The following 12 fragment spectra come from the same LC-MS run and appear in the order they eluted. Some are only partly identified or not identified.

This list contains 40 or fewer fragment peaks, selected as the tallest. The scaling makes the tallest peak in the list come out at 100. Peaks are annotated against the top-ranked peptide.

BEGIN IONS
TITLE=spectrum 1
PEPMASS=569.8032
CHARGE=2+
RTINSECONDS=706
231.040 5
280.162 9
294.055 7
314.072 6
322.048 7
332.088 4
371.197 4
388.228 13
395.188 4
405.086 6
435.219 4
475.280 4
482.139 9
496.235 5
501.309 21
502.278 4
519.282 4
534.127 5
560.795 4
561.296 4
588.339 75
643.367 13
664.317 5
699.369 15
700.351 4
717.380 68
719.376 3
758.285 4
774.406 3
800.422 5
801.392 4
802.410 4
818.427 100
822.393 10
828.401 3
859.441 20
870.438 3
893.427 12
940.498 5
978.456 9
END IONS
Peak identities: no ion series assigned
Peptide candidates: no peptide assigned
Neutral mass: 1137.592 Da

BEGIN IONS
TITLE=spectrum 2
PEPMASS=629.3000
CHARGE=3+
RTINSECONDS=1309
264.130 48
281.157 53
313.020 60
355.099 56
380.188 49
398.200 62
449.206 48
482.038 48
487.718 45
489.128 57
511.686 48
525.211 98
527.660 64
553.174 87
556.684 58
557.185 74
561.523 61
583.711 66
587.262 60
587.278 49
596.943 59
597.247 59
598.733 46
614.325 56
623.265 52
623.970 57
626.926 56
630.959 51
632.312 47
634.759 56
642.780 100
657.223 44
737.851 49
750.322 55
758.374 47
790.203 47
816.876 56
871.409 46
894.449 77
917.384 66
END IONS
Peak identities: 894.449 = y7 | 398.200 = b4 | 632.312 = b6 +PH | 642.780 = b11(2+) | 380.188 = b4-H2O
Peptide candidates:
- (+26)-AGDKPHMQTYEIDLNK: 30%
Neutral mass: 1884.878 Da

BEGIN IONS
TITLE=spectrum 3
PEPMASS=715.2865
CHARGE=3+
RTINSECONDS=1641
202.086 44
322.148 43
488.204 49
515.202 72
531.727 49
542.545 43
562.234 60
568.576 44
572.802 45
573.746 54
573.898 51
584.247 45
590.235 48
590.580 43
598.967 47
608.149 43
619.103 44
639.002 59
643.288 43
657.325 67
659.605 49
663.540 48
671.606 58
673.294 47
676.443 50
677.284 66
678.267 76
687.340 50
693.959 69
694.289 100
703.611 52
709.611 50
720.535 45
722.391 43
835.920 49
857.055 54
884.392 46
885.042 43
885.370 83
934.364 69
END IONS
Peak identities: 562.234 = y9(2+) | 202.086 = a2 | 709.611 = prec-NH3(3+)
Peptide candidates:
- DNFHYWASPEGSM(diox)HFMR: 30%
- DNFHYWASPEGSMHFM(diox)R: 10%
Neutral mass: 2142.838 Da

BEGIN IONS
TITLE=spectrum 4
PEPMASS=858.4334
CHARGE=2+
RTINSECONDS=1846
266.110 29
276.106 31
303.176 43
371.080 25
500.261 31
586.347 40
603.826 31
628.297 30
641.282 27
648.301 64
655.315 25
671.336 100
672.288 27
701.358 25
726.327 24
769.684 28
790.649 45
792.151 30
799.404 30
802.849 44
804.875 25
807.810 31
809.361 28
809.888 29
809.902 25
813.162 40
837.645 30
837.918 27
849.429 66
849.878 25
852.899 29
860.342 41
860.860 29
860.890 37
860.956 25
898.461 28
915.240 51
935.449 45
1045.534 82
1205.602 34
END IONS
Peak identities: 303.176 = y2 +QR | 671.336 = y6 | 799.404 = y7 +Q | 898.461 = y8 +V | 1205.602 = y11 +HGL | 809.902 = y15(2+) | 648.301 = b6 | 1045.534 = b10 | 266.110 = b3-H2O | 849.429 = prec-H2O(2+)
Peptide candidates:
- PGEVQHGLVQPGVDQR: 65%
Neutral mass: 1714.852 Da

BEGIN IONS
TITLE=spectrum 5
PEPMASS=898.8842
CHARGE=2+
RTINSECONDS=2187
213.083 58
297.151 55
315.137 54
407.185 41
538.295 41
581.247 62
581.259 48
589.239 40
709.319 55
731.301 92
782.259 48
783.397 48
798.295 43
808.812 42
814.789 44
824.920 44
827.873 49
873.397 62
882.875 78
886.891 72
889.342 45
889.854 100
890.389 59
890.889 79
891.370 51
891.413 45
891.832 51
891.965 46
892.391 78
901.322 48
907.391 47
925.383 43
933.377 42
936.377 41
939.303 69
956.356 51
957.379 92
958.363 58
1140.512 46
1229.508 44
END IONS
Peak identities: 891.413 = y7 | 873.397 = y7-H2O | 890.389 = prec-NH3(2+) | 890.889 = prec-NH3(2+) isotope
Peptide candidates:
- AGSHSM(ox)RYFYTSMSR: 35%
Neutral mass: 1795.754 Da

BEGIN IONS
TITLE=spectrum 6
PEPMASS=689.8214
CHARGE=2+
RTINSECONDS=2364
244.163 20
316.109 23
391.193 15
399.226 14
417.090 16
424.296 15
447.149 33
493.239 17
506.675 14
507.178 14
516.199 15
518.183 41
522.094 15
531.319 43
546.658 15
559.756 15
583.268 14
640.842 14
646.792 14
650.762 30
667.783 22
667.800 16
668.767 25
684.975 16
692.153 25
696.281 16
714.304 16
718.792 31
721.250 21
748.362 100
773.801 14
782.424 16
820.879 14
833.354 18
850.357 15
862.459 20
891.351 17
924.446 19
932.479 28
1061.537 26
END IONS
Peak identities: 531.319 = y5 | 748.362 = y7 +GC(cam) | 932.479 = y9 +AL | 1061.537 = y10 +E | 447.149 = b4 | 518.183 = b5 +A | 316.109 = int. ADE
Peptide candidates:
- MADEALGC(cam)GLVSR: 80%
Neutral mass: 1377.628 Da

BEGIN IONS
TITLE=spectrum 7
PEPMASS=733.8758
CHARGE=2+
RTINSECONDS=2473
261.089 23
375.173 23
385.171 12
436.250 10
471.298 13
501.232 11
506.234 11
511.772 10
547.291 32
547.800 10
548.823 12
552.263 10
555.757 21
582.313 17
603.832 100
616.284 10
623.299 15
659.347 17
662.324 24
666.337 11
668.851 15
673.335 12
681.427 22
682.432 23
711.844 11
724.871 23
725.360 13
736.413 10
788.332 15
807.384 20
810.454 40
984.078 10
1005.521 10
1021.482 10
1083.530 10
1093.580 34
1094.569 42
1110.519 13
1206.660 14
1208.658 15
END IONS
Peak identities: 471.298 = y4 | 681.427 = y6 +PL | 810.454 = y7 +E | 511.772 = y9(2+) +T(-h2o)E | 1093.580 = y10 +A | 547.291 = y10(2+) | 1206.660 = y11 +I | 603.832 = y11(2+) | 261.089 = b2 +ME | 1110.519 = b10 | 1005.521 = y9-NH3 | 659.347 = y12-H2O(2+) | 724.871 = prec-H2O(2+) | 725.360 = prec-NH3(2+)
Peptide candidates:
- MEIAT(-h2o)EEPLNPIK: 55%
- MEIATE(-h2o)EPLNPIK: 30%
Neutral mass: 1465.737 Da

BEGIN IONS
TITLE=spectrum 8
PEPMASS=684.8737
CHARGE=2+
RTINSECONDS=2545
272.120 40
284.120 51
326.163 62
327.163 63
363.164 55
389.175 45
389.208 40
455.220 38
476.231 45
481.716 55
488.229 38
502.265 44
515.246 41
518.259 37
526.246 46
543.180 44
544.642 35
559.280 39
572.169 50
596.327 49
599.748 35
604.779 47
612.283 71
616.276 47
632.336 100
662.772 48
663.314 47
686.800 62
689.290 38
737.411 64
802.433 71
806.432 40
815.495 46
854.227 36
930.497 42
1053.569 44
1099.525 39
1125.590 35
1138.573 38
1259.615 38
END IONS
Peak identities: 632.336 = y5 | 802.433 = y7 +GI | 930.497 = y8 +Q | 326.163 = b3 +PEV | 737.411 = b7 | 1125.590 = b10 +PYQ | 518.259 = y4-NH3
Peptide candidates:
- PEVLQGIPYQPK: 75%
Neutral mass: 1367.733 Da

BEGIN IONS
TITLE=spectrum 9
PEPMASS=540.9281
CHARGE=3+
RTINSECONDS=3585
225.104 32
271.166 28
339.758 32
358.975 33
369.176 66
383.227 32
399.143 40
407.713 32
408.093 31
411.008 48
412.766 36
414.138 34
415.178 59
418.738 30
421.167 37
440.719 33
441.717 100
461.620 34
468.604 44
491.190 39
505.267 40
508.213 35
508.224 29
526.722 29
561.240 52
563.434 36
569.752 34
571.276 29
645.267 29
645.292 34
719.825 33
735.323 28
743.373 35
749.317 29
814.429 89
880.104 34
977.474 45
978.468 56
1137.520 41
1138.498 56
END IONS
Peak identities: 743.373 = y6 | 814.429 = y7 +A | 407.713 = y7(2+) | 977.474 = y8 +Y | 1137.520 = y9 +C(cam)
Peptide candidates:
- LADALC(cam)YAHTFNPK: 80%
Neutral mass: 1619.762 Da

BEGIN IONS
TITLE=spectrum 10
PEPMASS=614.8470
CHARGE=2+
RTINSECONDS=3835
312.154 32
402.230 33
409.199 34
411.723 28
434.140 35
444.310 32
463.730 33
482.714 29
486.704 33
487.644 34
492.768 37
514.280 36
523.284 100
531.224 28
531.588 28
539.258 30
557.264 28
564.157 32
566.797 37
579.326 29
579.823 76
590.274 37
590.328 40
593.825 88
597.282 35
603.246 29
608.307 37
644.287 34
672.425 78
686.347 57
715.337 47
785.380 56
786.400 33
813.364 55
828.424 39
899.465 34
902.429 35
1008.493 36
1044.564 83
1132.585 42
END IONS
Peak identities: 444.310 = y4 | 672.425 = y6 +LD | 402.230 = y7(2+) +M | 1044.564 = y10 +AT(-h2o)S | 579.326 = y11(2+) +L | 557.264 = b6 | 785.380 = b8 +LD | 514.280 = y10-NH3(2+) | 539.258 = b6-H2O
Peptide candidates:
- ALAT(-h2o)SMLDILAK: 20%
- ALATS(-h2o)MLDILAK: 15%
Neutral mass: 1227.679 Da

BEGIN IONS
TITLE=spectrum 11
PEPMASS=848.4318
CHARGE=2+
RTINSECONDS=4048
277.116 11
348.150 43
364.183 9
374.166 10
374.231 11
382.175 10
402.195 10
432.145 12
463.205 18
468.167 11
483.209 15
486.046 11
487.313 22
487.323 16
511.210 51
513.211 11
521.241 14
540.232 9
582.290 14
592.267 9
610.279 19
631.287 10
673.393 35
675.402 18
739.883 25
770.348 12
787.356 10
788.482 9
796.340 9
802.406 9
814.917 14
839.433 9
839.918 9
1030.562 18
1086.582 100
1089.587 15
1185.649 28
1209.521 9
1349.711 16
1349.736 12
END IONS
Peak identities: 374.231 = y4 | 487.323 = y5 +L | 673.393 = y6 +W | 1086.582 = y10 | 1185.649 = y11 +V | 348.150 = b3 +AFE | 511.210 = b4 +Y | 610.279 = b5 +V | 796.340 = b7 +GE | 592.267 = b5-H2O | 839.433 = prec-H2O(2+) | 839.918 = prec-NH3(2+) | 277.116 = int. FE
Peptide candidates:
- AFEYVGENIWLGGIK: 90%
Bonds covered: 7 of 14; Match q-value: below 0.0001; Neutral mass: 1694.849 Da; Specificity: one end was not made by the enzyme

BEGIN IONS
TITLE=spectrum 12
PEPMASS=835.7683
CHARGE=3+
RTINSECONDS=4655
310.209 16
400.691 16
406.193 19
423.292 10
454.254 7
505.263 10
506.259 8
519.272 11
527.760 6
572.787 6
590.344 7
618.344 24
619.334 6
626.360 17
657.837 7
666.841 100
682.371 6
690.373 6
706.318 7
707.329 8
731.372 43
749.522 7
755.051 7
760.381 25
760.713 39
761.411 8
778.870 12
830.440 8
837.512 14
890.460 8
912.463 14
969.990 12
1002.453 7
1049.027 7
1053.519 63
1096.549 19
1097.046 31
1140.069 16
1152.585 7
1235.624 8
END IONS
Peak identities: 400.691 = y7(2+) | 912.463 = y17(2+) | 969.990 = y18(2+) +D | 1096.549 = y21(2+) +PGV | 731.372 = y21(3+) | 1140.069 = y22(2+) +S | 760.381 = y22(3+) | 682.371 = b7 | 761.411 = b8-H2O | 760.713 = y22(3+) isotope | 1097.046 = y21(2+) isotope
Peptide candidates:
- ILSPGVDPTSALLQLAEHTGMAQR: 90%
Bonds covered: 5 of 23; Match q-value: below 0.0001; Neutral mass: 2504.283 Da; Specificity: one end was not made by the enzyme

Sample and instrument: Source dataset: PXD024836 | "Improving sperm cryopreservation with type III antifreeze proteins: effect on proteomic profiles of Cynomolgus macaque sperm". Conditions of this sample: organism: Macaca fascicularis; material: sperm. The digesting enzyme was trypsin. The mass spectrometer used for acquisition was timsTOF Pro.